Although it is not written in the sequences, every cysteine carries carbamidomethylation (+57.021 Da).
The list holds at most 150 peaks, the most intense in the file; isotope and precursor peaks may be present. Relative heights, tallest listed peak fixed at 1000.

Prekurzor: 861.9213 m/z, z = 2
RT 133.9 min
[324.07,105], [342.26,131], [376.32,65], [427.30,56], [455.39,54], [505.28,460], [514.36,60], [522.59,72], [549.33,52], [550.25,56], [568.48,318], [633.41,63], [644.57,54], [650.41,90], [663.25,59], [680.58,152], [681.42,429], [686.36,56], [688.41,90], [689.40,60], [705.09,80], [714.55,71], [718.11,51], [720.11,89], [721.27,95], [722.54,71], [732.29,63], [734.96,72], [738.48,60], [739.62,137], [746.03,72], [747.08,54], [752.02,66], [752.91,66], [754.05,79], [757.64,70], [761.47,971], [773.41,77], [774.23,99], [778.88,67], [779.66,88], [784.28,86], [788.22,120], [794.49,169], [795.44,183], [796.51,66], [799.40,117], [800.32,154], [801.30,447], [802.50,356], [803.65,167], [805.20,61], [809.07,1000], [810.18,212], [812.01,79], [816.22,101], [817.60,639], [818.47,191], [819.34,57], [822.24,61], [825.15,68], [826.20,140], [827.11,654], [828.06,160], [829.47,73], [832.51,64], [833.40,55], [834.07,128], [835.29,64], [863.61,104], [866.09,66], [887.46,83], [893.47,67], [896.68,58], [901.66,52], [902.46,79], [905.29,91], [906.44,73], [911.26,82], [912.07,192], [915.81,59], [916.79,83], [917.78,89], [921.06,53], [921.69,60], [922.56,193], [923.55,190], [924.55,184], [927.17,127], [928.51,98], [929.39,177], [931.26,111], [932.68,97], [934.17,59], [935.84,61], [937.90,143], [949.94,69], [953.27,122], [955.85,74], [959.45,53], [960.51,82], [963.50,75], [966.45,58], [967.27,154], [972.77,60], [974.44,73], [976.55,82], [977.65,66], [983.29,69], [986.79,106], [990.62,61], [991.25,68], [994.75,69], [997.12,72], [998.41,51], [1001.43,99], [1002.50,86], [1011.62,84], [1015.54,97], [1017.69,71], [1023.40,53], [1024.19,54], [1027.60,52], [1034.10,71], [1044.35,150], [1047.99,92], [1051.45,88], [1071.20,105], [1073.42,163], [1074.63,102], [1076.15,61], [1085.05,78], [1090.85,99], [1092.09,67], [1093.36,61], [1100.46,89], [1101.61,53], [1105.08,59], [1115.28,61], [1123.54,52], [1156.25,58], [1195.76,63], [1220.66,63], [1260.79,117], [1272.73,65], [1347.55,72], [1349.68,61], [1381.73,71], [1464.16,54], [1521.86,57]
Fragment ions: 650.41: y6, 721.27: y7, 922.56: y9, 342.26: b3, 688.41: b6, 801.30: b7, 1073.42: b10, 1220.66: b11, 1349.68: b12, 905.29: y9-NH3, 324.07: b3-H2O, 784.28: b7-NH3, 773.41: a7
Assignment: DIIQM(ox)AISNAFENGLA (very likely)
Molecular formula: C74H119N19O26S; Error: -0.8 ppm; Intensity explained: 10%; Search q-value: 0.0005; Source protein: Ribosomal protein arginine N-methyltransferase rmt3 (rmt3, O13648); Position in protein: 288-303; Organism: Schizosaccharomyces pombe; Observed mass: 1721.828 Da; Residues whose order the peaks leave open: D1-I3, Q4-A6, S8-N9, N13-A16

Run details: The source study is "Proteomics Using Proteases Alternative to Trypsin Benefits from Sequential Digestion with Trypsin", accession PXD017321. In terms of species, the sample is from Schizosaccharomyces pombe OY26. Conditions of this sample: strain: oy26; material: whole cell lysate; extract: in-gel digest with AspN. The enzyme used for digestion was Asp-N. Instrument: LTQ Orbitrap Elite, CID. Fragment tolerance: 0.5 m/z.